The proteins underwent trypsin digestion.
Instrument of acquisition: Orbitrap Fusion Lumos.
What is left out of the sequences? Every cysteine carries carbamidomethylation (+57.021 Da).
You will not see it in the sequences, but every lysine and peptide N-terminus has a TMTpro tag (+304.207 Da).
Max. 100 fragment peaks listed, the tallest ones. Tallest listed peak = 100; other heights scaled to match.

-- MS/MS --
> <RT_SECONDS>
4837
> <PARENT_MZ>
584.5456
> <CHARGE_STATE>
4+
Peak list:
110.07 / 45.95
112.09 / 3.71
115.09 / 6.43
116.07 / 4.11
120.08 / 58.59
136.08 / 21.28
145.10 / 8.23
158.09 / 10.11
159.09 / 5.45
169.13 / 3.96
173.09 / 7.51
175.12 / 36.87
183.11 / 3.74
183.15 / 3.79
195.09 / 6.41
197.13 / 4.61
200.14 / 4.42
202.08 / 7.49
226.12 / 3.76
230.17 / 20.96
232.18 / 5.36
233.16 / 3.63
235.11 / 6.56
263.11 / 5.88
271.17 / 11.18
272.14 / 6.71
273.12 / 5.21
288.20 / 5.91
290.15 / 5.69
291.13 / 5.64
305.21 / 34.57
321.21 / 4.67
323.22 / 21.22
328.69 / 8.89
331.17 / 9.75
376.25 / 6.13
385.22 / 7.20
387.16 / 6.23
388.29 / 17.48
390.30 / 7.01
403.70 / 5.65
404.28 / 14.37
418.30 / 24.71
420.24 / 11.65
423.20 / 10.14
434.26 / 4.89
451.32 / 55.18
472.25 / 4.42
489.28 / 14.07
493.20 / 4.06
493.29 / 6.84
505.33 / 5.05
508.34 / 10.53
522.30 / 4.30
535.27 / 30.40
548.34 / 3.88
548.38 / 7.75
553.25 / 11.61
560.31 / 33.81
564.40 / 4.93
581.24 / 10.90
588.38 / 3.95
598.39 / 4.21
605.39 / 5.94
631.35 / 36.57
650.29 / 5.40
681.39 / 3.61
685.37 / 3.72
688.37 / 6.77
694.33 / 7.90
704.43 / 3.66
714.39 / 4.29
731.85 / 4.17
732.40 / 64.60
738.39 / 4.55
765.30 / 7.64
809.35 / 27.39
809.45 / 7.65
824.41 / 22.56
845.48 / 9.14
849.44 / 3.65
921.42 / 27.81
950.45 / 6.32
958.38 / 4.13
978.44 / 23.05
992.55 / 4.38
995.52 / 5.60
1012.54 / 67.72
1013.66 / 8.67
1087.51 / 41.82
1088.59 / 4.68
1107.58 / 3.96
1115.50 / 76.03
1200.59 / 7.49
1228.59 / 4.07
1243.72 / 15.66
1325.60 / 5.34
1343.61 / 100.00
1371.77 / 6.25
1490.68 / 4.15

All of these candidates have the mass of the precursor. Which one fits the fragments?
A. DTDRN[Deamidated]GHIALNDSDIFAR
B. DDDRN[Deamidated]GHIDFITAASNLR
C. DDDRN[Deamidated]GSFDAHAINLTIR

Selected: B, DDDRN[Deamidated]GHIDFITAASNLR.

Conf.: almost certain, 99%
Ion assignments:
110.07,imm(H)
112.09,imm(R-17)
120.08,imm(F)
145.10,internal-TA-28
158.09,y1-17
173.09,internal-TA
175.12,y1
195.09,internal-GH
202.08,internal-SN
271.17,y2-17
272.14,internal-DR
273.12,internal-ASN
288.20,y2
305.21,whole tag
385.22,y3-17
387.16,internal-DDR
403.70,b4^2+
420.24,b1
423.20,internal-N[Deamidated]GHI
472.25,y13^3+
489.28,y4
535.27,b2
560.31,y5
631.35,y6
650.29,b3
714.39,y7-18
732.40,y7
845.48,y8
921.42,b5
950.45,a6
978.44,b6
992.55,y9
1087.51,a7
1107.58,y10
1115.50,b7
1200.59,a8
1228.59,b8
1325.60,b9-18
1343.61,b9
1490.68,b10